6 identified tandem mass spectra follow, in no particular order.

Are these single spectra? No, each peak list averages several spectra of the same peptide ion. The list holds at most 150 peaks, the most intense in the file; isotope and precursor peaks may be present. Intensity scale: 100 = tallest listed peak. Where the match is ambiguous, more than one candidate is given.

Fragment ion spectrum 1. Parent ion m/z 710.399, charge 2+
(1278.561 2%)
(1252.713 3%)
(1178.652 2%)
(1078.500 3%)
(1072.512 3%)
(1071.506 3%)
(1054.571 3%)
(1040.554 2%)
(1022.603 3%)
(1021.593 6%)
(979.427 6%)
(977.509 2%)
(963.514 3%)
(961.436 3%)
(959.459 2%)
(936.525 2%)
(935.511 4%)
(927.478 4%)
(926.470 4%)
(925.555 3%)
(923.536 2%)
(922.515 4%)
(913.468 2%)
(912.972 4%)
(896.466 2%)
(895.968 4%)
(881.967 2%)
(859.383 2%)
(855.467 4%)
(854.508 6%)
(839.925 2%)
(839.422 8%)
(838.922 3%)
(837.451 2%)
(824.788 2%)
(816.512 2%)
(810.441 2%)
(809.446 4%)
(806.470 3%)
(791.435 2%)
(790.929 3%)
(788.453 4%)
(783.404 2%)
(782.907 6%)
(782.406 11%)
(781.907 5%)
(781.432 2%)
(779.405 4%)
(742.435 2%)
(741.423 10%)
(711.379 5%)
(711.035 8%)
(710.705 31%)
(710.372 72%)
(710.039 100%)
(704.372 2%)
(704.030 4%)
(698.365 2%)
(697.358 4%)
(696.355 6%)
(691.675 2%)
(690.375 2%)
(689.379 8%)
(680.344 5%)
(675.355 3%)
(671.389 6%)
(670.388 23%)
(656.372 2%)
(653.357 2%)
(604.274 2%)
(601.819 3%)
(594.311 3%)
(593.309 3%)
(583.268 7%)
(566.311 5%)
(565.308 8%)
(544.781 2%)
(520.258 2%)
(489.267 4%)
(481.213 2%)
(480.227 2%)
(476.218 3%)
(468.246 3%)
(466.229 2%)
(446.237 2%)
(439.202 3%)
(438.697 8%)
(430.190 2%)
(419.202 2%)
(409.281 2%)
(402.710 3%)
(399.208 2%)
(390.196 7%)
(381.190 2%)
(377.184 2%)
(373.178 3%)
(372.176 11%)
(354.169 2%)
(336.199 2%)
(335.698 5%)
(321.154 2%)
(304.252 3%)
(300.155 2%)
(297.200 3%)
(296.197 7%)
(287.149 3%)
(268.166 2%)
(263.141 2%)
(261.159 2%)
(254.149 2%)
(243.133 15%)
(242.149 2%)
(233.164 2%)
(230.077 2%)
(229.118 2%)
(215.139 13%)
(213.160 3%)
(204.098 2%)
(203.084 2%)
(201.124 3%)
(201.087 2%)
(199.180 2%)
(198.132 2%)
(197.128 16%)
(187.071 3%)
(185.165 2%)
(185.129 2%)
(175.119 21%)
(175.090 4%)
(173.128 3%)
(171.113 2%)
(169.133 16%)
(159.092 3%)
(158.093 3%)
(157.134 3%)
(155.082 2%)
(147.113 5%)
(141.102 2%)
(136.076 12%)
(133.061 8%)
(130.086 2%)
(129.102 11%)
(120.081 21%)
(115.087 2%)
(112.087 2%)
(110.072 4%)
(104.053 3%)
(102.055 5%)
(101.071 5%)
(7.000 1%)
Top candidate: MAPVVLLIN[+0.9840]GYTK [0.90]
Intensity explained: 11%
Peaks accounted for: 147.113 -> y1 +K, 468.246 -> y4 +GYT, 583.268 -> y5 +N[+0.9840], 696.355 -> y6 +I, 809.446 -> y7 +L, 922.515 -> y8 +L, 1021.593 -> y9 +V, 203.084 -> b2 +MA, 399.208 -> b4 +PV, 129.102 -> y1-H2O, 130.086 -> y1-NH3, 381.190 -> b4-H2O, 935.511 -> b9-NH3, 175.090 -> a2, 104.053 -> imm(M), 136.076 -> imm(Y), 697.358 -> y6 M+1, 698.365 -> y6 M+2, 810.441 -> y7 M+1, 936.525 -> b9-NH3 M+1, 1022.603 -> y9 M+1

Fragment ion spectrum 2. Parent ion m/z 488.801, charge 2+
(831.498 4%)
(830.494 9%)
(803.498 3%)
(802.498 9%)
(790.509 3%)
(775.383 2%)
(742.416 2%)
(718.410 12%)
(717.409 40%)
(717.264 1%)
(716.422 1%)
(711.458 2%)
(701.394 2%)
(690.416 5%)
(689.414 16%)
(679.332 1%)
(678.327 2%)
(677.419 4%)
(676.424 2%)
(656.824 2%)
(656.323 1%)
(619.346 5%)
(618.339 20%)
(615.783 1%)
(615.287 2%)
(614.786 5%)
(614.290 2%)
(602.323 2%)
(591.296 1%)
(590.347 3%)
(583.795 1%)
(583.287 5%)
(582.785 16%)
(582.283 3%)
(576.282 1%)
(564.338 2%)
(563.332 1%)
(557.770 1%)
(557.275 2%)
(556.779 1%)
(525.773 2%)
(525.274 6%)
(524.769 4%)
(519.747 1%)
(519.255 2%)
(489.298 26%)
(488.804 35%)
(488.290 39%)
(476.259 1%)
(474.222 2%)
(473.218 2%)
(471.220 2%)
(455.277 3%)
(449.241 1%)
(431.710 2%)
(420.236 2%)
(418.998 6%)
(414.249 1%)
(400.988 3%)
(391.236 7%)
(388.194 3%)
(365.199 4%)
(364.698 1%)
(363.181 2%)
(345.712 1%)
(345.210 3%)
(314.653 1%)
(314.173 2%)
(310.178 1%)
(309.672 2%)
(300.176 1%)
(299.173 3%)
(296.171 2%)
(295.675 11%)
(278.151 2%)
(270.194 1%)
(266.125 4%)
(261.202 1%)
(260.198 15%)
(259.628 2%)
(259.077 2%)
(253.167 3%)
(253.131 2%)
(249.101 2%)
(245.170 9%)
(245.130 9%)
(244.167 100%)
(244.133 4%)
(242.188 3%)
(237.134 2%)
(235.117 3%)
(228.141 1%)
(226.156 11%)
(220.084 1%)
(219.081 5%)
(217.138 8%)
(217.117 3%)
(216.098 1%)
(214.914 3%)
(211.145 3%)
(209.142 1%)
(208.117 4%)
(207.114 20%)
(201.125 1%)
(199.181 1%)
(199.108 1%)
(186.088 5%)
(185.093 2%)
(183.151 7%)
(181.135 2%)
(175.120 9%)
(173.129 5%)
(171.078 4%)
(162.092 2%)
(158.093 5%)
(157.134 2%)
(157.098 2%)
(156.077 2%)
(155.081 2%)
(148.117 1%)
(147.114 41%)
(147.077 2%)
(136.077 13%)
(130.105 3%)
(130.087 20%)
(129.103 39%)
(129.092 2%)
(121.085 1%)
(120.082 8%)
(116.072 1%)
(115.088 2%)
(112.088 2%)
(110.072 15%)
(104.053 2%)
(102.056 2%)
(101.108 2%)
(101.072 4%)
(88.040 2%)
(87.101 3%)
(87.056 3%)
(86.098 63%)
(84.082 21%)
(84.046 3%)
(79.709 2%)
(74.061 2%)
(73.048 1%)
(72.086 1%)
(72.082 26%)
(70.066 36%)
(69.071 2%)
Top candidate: LRNAYVIK [0.98]
Intensity explained: 46%
Peaks accounted for: 147.114 -> y1 +K, 260.198 -> y2 +I, 270.194 -> b2 +LR, 455.277 -> b4 +NA, 228.141 -> b4^2+, 618.339 -> b5 +Y, 309.672 -> b5^2+, 717.409 -> b6 +V, 830.494 -> b7 +I, 129.103 -> y1-H2O, 130.087 -> y1-NH3, 242.188 -> y2-H2O, 253.167 -> b2-NH3, 590.347 -> a5, 689.414 -> a6, 802.498 -> a7, 488.804 -> precursor^2+, 72.082 -> imm(V), 84.082 -> imm(K-NH3), 86.098 -> imm(L/I), 87.056 -> imm(N), 101.108 -> imm(K), 112.088 -> imm(R-NH3), 136.077 -> imm(Y), 87.101 -> imm(L/I) M+1, 130.105 -> y1-H2O M+1, 148.117 -> y1 M+1, 261.202 -> y2 M+1, 310.178 -> b5^2+ M+1, 489.298 -> precursor^2+ M+1, 619.346 -> b5 M+1, 690.416 -> a6 M+1, 718.410 -> b6 M+1, 803.498 -> a7 M+1, 831.498 -> b7 M+1

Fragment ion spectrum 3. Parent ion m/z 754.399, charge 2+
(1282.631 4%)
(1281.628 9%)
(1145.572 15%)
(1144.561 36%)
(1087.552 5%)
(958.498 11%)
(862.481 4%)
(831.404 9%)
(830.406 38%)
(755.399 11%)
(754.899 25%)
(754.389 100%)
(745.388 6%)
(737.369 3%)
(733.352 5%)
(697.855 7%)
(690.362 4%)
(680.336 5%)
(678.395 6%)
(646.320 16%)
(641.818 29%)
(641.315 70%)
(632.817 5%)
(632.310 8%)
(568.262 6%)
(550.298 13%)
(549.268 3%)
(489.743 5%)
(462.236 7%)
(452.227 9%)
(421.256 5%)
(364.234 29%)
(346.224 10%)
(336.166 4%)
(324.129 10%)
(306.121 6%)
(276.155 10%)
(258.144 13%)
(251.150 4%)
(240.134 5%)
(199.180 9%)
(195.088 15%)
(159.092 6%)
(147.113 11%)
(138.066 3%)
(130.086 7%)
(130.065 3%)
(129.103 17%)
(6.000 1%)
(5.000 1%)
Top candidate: LLHGEKPSPSWEK [0.99]
Intensity explained: 94%
Peaks accounted for: 147.113 -> y1 +K, 276.155 -> y2 +E, 462.236 -> y3 +W, 549.268 -> y4 +S, 646.320 -> y5 +P, 733.352 -> y6 +S, 830.406 -> y7 +P, 958.498 -> y8 +K, 1087.552 -> y9 +E, 1144.561 -> y10 +G, 1281.628 -> y11 +H, 641.315 -> y11^2+, 697.855 -> y12^2+ +L, 364.234 -> b3 +LLH, 421.256 -> b4 +G, 550.298 -> b5 +E, 678.395 -> b6 +K, 862.481 -> b8 +PS, 129.103 -> y1-H2O, 130.086 -> y1-NH3, 258.144 -> y2-H2O, 632.310 -> y11-H2O^2+, 346.224 -> b3-H2O, 199.180 -> a2, 745.388 -> precursor-H2O^2+, 754.389 -> precursor^2+, 195.088 -> int HG, 251.150 -> int LH, 306.121 -> int HGE-H2O, 324.129 -> int HGE, 452.227 -> int HGEK, 159.092 -> imm(W), 632.817 -> y11-H2O^2+ M+1, 641.818 -> y11^2+ M+1, 754.899 -> precursor^2+ M+1, 755.399 -> precursor^2+ M+2, 831.404 -> y7 M+1, 1145.572 -> y10 M+1, 1282.631 -> y11 M+1

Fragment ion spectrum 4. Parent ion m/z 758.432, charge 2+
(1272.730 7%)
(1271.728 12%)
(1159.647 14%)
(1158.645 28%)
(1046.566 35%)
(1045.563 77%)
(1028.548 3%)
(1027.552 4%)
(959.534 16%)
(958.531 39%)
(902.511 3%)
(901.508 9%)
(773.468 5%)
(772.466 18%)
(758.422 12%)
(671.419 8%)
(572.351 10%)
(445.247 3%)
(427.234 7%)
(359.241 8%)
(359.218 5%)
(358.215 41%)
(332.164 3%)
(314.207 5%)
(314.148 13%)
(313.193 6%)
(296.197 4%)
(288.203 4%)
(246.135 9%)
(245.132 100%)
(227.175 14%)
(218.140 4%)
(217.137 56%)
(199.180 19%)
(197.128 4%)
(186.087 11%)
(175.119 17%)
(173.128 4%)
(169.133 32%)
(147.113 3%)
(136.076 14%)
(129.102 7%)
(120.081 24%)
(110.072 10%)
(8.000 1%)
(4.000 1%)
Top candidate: LMLLSGETVNVAIR [0.99]
Intensity explained: 81%
Peaks accounted for: 175.119 -> y1 +R, 288.203 -> y2 +I, 359.241 -> y3 +A, 572.351 -> y5 +NV, 671.419 -> y6 +V, 772.466 -> y7 +T, 901.508 -> y8 +E, 958.531 -> y9 +G, 1045.563 -> y10 +S, 1158.645 -> y11 +L, 1271.728 -> y12 +L, 245.132 -> b2 +LM, 358.215 -> b3 +L, 1027.552 -> y10-H2O, 217.137 -> a2, 758.422 -> precursor^2+, 199.180 -> int LL-CO, 227.175 -> int LL, 296.197 -> int LLS-H2O, 314.207 -> int LLS, 445.247 -> int MLLS, 218.140 -> a2 M+1, 246.135 -> b2 M+1, 359.218 -> b3 M+1, 773.468 -> y7 M+1, 902.511 -> y8 M+1, 959.534 -> y9 M+1, 1028.548 -> y10-H2O M+1, 1046.566 -> y10 M+1, 1159.647 -> y11 M+1, 1272.730 -> y12 M+1

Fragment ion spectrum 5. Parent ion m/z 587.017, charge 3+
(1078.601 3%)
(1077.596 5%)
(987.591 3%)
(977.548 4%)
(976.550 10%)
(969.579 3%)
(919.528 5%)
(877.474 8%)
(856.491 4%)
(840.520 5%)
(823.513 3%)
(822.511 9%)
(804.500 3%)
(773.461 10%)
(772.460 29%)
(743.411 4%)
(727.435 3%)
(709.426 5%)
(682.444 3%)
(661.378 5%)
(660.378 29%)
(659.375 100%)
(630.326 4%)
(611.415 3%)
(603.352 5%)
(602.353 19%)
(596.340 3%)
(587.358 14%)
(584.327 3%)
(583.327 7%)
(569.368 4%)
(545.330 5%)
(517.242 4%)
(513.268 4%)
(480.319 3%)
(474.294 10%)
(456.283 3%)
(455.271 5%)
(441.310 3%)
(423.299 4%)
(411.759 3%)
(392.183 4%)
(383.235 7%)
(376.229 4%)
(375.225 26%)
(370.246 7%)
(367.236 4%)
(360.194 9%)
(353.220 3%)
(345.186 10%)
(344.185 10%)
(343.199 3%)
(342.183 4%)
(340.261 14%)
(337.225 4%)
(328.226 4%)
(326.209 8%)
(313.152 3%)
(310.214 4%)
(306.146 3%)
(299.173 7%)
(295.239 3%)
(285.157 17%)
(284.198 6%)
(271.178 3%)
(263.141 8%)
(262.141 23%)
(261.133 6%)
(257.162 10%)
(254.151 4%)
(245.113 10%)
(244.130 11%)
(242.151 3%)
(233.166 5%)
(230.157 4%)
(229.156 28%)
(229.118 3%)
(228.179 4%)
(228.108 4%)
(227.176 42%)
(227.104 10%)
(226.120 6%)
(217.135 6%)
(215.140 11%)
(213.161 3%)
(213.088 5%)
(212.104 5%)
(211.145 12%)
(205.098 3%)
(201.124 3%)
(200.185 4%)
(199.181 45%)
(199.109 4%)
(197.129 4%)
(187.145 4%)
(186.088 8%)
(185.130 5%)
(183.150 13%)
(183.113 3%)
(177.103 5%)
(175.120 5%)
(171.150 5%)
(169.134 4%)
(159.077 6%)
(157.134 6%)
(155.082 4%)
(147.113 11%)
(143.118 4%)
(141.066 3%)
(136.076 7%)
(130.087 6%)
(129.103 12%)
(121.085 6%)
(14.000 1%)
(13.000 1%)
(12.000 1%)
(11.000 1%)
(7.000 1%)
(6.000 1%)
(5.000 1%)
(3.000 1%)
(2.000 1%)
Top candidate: LLLLTGATGFLGGAVLDK [0.99]
Intensity explained: 63%
Peaks accounted for: 147.113 -> y1 +K, 262.141 -> y2 +D, 375.225 -> y3 +L, 474.294 -> y4 +V, 545.330 -> y5 +A, 602.353 -> y6 +G, 659.375 -> y7 +G, 772.460 -> y8 +L, 919.528 -> y9 +F, 976.550 -> y10 +G, 1077.596 -> y11 +T, 227.176 -> b2 +LL, 340.261 -> b3 +L, 611.415 -> b6 +LTG, 840.520 -> b9 +ATG, 987.591 -> b10 +F, 129.103 -> y1-H2O, 130.087 -> y1-NH3, 244.130 -> y2-H2O, 245.113 -> y2-NH3, 456.283 -> y4-H2O, 822.511 -> b9-H2O, 969.579 -> b10-H2O, 199.181 -> a2, 141.066 -> int TG-H2O, 159.077 -> int TG, 177.103 -> int GF-CO, 186.088 -> int GGA, 187.145 -> int LT-CO, 197.129 -> int LT-H2O, 201.124 -> int LD-CO, 205.098 -> int GF, 213.161 -> int VL, 215.140 -> int LT, 229.118 -> int LD, 284.198 -> int AVL, 285.157 -> int GGAV, 299.173 -> int LGGA, 306.146 -> int TGF, 310.214 -> int LLT-H2O, 328.226 -> int LLT, 343.199 -> int LTGA, 441.310 -> int LLLT, 200.185 -> a2 M+1, 228.179 -> b2 M+1, 263.141 -> y2 M+1, 376.229 -> y3 M+1, 603.352 -> y6 M+1, 660.378 -> y7 M+1, 661.378 -> y7 M+2, 773.461 -> y8 M+1, 823.513 -> b9-H2O M+1, 977.548 -> y10 M+1, 1078.601 -> y11 M+1

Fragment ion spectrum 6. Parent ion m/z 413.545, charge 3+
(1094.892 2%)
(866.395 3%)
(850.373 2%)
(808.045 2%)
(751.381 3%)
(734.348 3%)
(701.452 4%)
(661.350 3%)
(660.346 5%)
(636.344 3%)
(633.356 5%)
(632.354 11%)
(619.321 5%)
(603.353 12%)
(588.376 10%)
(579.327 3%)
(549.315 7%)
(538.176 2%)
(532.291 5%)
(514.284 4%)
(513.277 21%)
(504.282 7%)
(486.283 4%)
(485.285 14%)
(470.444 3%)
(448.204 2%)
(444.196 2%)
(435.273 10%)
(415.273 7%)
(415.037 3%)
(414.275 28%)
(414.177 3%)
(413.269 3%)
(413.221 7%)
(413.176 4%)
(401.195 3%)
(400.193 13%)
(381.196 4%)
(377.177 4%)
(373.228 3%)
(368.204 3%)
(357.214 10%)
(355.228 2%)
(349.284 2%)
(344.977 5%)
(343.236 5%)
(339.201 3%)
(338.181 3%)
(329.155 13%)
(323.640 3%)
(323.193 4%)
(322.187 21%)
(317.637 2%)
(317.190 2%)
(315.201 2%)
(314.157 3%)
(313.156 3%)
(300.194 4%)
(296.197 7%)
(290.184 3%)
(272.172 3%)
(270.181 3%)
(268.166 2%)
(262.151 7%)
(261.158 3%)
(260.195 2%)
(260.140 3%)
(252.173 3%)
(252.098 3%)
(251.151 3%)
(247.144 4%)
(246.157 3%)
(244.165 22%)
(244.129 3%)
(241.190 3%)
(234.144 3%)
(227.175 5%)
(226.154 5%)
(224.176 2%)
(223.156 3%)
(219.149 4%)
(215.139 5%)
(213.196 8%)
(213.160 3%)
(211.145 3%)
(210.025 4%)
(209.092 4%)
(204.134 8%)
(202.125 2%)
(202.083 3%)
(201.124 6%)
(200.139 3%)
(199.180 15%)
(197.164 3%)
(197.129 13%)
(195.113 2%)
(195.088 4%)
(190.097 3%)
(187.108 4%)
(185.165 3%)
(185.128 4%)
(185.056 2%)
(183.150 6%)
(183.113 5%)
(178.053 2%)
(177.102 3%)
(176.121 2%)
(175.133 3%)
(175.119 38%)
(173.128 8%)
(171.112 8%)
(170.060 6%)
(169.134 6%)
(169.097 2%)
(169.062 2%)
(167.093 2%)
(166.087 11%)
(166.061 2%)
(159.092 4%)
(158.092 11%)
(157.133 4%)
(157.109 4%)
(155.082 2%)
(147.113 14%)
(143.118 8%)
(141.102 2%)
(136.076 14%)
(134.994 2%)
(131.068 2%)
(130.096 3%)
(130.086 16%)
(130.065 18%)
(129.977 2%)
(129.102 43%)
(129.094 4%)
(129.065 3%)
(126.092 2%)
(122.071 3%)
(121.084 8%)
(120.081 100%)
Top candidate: MKLN[+0.9840]DSNLFR [0.99]
Intensity explained: 27%
Peaks accounted for: 175.119 -> y1 +R, 322.187 -> y2 +F, 435.273 -> y3 +L, 549.315 -> y4 +N, 636.344 -> y5 +S, 751.381 -> y6 +D, 866.395 -> y7 +N[+0.9840], 260.140 -> b2 +MK, 373.228 -> b3 +L, 157.109 -> y1-H2O, 158.092 -> y1-NH3, 532.291 -> y4-NH3, 619.321 -> y5-NH3, 734.348 -> y6-NH3, 357.214 -> int KLN[+0.9840], 120.081 -> imm(F), 121.084 -> imm(F) M+1, 176.121 -> y1 M+1, 323.193 -> y2 M+1

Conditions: The sample material stems from Escherichia coli. Fragmentation = HCD.